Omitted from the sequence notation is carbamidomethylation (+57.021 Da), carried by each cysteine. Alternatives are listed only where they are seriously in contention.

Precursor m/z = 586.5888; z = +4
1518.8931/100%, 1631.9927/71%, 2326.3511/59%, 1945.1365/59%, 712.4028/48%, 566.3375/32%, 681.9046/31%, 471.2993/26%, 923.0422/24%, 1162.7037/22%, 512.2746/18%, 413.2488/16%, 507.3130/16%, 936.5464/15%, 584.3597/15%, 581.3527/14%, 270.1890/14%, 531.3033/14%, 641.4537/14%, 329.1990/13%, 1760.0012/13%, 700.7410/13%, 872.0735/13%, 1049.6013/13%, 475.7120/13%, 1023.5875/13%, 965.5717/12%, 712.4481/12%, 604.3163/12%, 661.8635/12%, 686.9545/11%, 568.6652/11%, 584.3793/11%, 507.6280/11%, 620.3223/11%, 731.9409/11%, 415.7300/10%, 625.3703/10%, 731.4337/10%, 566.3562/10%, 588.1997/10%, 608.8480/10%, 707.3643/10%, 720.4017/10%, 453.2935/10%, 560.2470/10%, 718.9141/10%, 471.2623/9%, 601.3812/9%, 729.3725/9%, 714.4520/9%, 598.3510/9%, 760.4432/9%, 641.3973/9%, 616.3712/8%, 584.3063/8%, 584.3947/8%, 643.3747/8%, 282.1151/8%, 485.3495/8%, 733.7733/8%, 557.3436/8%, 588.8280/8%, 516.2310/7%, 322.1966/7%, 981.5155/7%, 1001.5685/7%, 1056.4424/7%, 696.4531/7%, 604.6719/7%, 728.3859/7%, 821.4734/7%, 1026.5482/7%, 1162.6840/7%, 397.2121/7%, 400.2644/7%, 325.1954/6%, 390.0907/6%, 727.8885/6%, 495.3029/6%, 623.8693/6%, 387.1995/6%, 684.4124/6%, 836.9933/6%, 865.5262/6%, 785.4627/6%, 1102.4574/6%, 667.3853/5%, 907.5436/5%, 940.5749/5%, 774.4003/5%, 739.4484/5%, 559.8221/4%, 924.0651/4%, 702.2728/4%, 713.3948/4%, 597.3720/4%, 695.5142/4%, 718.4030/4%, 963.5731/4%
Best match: KGLTPSQIGVILRDSHGIPQVK (90%)
Modified residues: none | Calculated monoisotopic mass: 2342.3434 Da | Precursor error: -7.4 ppm | Share of listed intensity explained: 34% | Bond coverage: 11 of 21 | Neutral mass: 2342.326 Da | Order taken from the database: K1-T4, S6-Q7, L12-H16, P19-Q20, V21-K22
Assigned peaks:
- 471.2993: y4
- 584.3793: y5
- 641.3973: y6
- 625.3703: y11^2
- 681.9046: y12^2
- 731.4337: y13^2
- 1518.8931: y14
- 1631.9927: y15
- 616.3712: y17^3
- 400.2644: b4
- 712.4028: b7
- 413.2488: b8^2
- 1760.0012: b17
- 1049.6013: b20^2
- 559.8221: y10-H2O^2
- 566.3375: b6-H2O
- 963.5731: b10-H2O
- 684.4124: a7
- 731.9409: y13^2 isotope

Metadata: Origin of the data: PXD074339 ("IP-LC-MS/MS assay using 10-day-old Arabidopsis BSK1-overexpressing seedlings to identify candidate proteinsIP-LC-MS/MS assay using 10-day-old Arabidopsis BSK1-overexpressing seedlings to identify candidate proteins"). Organism: Arabidopsis thaliana. The sample: material: seedlings; time: 10 days; extract: anti-GFP immunoprecipitation. The proteins were cleaved with trypsin. Spectra were recorded on timsTOF Pro using CID fragmentation.